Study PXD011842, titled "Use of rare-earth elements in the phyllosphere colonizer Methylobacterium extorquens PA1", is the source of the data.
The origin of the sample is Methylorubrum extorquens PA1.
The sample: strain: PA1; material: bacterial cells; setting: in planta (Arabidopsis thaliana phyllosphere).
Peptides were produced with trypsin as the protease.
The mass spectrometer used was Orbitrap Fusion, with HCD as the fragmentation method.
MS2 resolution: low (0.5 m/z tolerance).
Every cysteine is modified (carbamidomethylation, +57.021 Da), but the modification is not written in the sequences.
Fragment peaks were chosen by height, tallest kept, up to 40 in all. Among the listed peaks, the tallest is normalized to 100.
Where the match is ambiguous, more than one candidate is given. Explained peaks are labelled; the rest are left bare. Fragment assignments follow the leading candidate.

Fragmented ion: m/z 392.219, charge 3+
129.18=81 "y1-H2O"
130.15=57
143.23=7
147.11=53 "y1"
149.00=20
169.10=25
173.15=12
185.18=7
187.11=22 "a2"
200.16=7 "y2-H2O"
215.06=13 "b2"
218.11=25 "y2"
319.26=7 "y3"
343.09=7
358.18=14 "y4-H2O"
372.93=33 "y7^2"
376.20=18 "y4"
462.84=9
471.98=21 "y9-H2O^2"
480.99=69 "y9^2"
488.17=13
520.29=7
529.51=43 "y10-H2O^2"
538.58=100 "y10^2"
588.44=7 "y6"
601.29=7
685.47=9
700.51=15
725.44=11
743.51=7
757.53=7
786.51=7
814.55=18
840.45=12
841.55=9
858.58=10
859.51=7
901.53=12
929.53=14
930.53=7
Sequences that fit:
1) VDTDRIVGTAK, 99%
Modified residues: none; Molecular formula: C49H87N15O18; Calculated monoisotopic mass: 1173.6354 Da; Cleavages seen: 8 of 10; From protein: CsbD-like domain-containing protein (BK022_13120, A0A1S1P3S1); Location: 2-12